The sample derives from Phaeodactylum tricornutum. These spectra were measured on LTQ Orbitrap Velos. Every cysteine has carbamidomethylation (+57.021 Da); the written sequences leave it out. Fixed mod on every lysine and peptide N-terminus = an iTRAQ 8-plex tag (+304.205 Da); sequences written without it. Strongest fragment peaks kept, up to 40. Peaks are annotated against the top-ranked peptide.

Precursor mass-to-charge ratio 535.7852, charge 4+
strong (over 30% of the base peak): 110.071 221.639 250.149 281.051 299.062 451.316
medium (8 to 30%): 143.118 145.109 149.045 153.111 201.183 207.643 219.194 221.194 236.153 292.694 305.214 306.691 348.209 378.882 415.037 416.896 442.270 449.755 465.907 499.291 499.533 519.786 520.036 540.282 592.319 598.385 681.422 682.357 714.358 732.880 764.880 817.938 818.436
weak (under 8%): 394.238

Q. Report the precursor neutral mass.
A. The expression (m/z − 1.00728) × 4 evaluates to 2139.112 Da.

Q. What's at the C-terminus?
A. Lysine, symbol K.

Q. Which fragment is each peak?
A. y(1) +K = 451.316, y(2) +F = 598.385, y(9)^2+ = 714.358, y(10)^2+ +T = 764.880, b(1) +H = 442.270, b(1)^2+ = 221.639, b(2) +G = 499.291, b(2)^2+ = 250.149, b(3)^2+ +L = 306.691, b(6)^2+ +TGQ = 449.755, b(8)^3+ +VH = 378.882, b(9)^3+ +N = 416.896, b(10)^3+ +M(+15.99) = 465.907, y(3)-CH4SO = 681.422, y(9)-CH4SO^2+ = 682.357, y(10)-CH4SO^2+ = 732.880, b(4)-H2O^2+ = 348.209, p-CH4SO^4+ = 519.786, imm(H) = 110.071, cleaved tag = 305.214, p-CH4SO^4+ M+1 = 520.036

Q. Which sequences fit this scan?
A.
#1 HGLTGQVHNM(+15.99)M(+15.99)FK (0.99)